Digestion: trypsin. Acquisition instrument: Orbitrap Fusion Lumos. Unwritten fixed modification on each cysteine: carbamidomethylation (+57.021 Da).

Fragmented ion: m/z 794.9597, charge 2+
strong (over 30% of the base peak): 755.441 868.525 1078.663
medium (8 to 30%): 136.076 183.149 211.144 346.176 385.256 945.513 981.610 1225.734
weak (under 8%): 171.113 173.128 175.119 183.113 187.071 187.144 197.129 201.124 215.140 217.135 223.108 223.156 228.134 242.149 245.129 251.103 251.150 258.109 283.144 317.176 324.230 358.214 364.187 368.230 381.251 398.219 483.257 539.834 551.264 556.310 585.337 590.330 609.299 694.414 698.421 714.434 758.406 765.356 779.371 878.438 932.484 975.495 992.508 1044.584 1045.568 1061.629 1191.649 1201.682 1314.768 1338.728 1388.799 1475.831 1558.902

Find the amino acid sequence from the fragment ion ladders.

The precursor at m/z 794.9597 with charge 2+ has a neutral mass of 1587.905 Da.

The y-ion series, read from the C-terminus, with a start of 19.018 (water plus a proton):
y1 175.119: +156.101 = R
y3 385.256: +210.137 = a gap that could be L/I + P
y5 585.337: +200.081 = a gap that could be A + E
y6 698.421: +113.084 = L/I
y7 755.441: +57.020 = G
y8 868.525: +113.084 = L/I
y9 981.610: +113.085 = L/I
y10 1078.663: +97.053 = P
y11 1225.734: +147.071 = F
y12 1388.799: +163.065 = Y
y13 1475.831: +87.032 = S
The whole peptide (MH+) lies 113.08 above the last y ion, matching L/I

In the b series, reading runs from the N-terminus and begins at a proton (1.007):
b2 201.124: +200.117 = a gap that could be L/I + S, or T + V
b3 364.187: +163.063 = Y

Partial sequence: LSYFPLLGL[200.081 Da][210.137 Da]R. Any L could be I.

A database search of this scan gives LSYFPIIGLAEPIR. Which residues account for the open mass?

200.081: AE, 200.080 by calculation
210.137: PI, 210.137 by calculation
The whole peptide comes to 1587.902 Da, against 1587.905 measured.

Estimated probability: 99%
Peak identities:
- y1, 175.12
- y3, 385.26
- y5, 585.34
- y6, 698.42
- y7, 755.44
- y8, 868.53
- y9, 981.61
- y10, 1078.66
- y10^2, 539.83
- y11, 1225.73
- y12, 1388.80
- y13, 1475.83
- b2, 201.12
- b3, 364.19
- y3-NH3, 368.23
- y10-NH3, 1061.63
- b2-H2O, 183.11
- b3-H2O, 346.18
- a2, 173.13
- internal IG, 171.11
- internal PI-CO, 183.15
- internal PI, 211.14
- internal FP-CO, 217.14
- internal SY-CO, 223.11
- internal GLA, 242.15
- internal FP, 245.13
- internal SY, 251.10
- internal PII, 324.23
- internal FPI, 358.21
- internal PIIG, 381.25
- imm Y, 136.08
Probable second peptide in the scan: LHFFVPGFAPLTSR (2+, m/z 794.94): b2 251.15, b3 398.22, y9 945.51, y10 1044.58, y11 1191.65, y12 1338.73